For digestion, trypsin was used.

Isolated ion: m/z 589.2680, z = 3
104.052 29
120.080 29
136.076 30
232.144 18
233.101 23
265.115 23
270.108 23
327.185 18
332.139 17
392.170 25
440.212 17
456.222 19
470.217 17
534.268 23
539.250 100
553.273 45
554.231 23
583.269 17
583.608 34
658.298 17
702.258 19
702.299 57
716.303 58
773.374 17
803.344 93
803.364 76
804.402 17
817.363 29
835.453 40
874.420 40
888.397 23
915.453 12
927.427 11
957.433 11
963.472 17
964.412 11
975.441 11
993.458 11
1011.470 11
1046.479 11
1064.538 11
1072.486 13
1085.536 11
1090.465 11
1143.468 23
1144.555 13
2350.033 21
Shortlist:
- MTSLTAADTATYFC[Carbamidomethyl]GR (high)
Calculated monoisotopic mass: 1764.7811 Da; Precursor error: +0.6 ppm; Backbone bonds with an ion: 8 of 15; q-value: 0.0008
Peak assignments: 104.052 = imm. M, 120.080 = imm. F, 136.076 = imm. Y, 232.144 = y2, 392.170 = y3, 534.268 = b5, 539.250 = y4, 583.269 = precursor-H2O+++, 583.608 = precursor-H2O+++ 13C, 658.298 = y12-H2O++, 702.299 = y5, 803.344 = y6, 957.433 = y8-H2O, 975.441 = y8, 1046.479 = b11-H2O, 1090.465 = y9, 1143.468 = y10-H2O